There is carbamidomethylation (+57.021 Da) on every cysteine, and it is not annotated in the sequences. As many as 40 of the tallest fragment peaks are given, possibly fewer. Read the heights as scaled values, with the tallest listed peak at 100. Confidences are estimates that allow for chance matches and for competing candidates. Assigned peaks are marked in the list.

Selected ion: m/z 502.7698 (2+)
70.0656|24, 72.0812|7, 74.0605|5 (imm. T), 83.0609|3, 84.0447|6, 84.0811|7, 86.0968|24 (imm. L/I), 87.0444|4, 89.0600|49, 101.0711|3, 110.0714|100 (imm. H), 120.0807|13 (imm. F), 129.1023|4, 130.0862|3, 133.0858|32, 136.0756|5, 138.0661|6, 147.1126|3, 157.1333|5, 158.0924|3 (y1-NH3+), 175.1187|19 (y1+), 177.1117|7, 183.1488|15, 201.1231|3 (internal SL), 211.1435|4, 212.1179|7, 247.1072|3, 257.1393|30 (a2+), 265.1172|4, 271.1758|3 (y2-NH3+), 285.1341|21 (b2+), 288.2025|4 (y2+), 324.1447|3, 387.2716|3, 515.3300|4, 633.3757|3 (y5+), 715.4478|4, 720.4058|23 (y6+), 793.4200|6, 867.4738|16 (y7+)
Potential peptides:
1) HFSLMTLR: confident
PTMs: none; Formula: C45H73N13O11S; Calculated mass: 1003.5273 Da; Mass error: -2.3 ppm; Explained intensity: 54%; Backbone bonds with an ion: 5 of 7; From protein: Cytochrome P450 2C54 (Cyp2c54, Q6XVG2); Taxon: Mus musculus; Observed mass: 1003.525 Da; Order not shown by the fragments: L4-T6

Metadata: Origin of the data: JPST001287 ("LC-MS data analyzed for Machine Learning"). Taxon: Mus musculus. Sample details: strain: C57BL/6; material: liver; health: healthy adult male; extract: tryptic and Lys-C peptides. Cleaved with trypsin. Mass spectrometer: Q Exactive.